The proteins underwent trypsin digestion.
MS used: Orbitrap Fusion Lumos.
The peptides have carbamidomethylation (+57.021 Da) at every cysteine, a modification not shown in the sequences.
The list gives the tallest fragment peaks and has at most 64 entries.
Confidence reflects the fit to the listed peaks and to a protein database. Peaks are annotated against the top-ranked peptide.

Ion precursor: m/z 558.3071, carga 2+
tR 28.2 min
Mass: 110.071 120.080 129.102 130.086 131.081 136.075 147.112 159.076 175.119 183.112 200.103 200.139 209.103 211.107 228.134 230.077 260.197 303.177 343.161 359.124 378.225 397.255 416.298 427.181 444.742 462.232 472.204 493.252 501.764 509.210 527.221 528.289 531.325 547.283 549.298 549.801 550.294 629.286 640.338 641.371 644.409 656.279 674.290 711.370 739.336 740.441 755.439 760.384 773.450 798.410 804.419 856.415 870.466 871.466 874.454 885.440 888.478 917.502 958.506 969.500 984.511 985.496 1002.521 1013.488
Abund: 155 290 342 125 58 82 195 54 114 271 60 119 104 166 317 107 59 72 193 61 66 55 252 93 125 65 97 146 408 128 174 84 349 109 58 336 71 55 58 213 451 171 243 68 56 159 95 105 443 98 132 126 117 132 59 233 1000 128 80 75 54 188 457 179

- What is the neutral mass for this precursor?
  Mass (neutral) 1114.600 Da, computed as (m/z − 1.00728) × 2.

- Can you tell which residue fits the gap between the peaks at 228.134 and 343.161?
  Gap 115.027: aspartate (D), residue mass 115.027.

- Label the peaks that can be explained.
  - 147.112: y1
- 260.197: y2
- 416.298: y3
- 531.325: y4
- 644.409: y5
- 773.450: y6
- 888.478: y7
- 444.742: y7++
- 1002.521: y8
- 501.764: y8++
- 228.134: b2
- 343.161: b3
- 472.204: b4
- 856.415: b7
- 969.500: b8
- 129.102: y1-H2O
- 130.086: y1-NH3
- 755.439: y6-H2O
- 378.225: y6-H2O++
- 870.466: y7-H2O
- 984.511: y8-H2O
- 985.496: y8-NH3
- 493.252: y8-NH3++
- 211.107: b2-NH3
- 200.139: a2
- 549.298: parent-H2O++
- 230.077: ND internal

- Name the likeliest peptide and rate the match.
  LNDELDRLK - very high, 99%

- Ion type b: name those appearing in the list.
  b2, b3, b4, b7 and b8.